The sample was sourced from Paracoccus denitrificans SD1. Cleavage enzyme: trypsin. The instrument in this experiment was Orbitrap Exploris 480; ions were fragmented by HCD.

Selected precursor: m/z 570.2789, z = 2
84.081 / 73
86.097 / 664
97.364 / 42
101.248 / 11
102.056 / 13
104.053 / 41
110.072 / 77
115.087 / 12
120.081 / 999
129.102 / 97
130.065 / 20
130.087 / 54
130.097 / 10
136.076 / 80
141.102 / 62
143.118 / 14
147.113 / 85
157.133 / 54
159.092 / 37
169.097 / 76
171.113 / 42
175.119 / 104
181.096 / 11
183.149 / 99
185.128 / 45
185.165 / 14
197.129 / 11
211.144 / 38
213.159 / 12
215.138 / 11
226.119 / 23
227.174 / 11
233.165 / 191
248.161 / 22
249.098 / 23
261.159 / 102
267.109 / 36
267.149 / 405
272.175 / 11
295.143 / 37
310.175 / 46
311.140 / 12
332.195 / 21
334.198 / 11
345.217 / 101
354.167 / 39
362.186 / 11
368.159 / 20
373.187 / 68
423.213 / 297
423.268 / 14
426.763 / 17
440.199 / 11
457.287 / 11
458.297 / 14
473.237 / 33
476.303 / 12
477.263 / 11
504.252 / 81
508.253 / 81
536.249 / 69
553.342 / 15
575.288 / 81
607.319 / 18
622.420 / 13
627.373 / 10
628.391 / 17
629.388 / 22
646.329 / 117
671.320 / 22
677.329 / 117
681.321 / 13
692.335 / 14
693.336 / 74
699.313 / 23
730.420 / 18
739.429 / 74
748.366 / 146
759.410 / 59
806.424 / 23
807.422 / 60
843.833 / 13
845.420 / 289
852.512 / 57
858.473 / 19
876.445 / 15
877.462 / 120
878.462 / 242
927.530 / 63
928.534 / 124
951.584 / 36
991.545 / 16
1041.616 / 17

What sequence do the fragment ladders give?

Converting the precursor at m/z 570.2789 (2+) to neutral mass gives 1138.543 Da.

y series, read from the C-terminus, beginning at water plus a proton (19.018):
y1 147.113: +128.095 = K
y2 310.175: +163.062 = Y
y3 473.237: +163.062 = Y
y5 677.329: +204.092 = a gap, perhaps F + G
y6 748.366: +71.037 = A
y7 845.420: +97.054 = P
From: last y ion; to: whole peptide (MH+); difference: 294.13 = possibly F + F

These singly charged ions give only part of the sequence: (294.13 Da)PA(204.092 Da)YYK.

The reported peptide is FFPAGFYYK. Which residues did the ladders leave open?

FF accounts for the 294.13 gap (calc. 294.137).
GF accounts for the 204.092 gap (calc. 204.090).
The peptide's calculated mass is 1138.549 Da.

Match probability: 0.98
Fragment assignments: 147.11: y1, 310.18: y2, 473.24: y3, 677.33: y5, 748.37: y6, 845.42: y7, 423.21: y7 2+, 295.14: b2, 129.10: y1-H2O, 130.09: y1-NH3, 267.15: a2, 226.12: internal PAG, 368.16: internal GFY, 373.19: internal FPAG, 536.25: internal PAGFY, 699.31: internal PAGFYY, 84.08: Imm-K-NH3, 120.08: Imm-F, 136.08: Imm-Y
Likely interfering peptide: TEKPVALIVLAAGQGSR [z=3] - 175.12: y1, 504.25: y5, 575.29: y6, 646.33: y7, 739.43: b7, 759.41: y8, 858.47: y9, 951.58: b9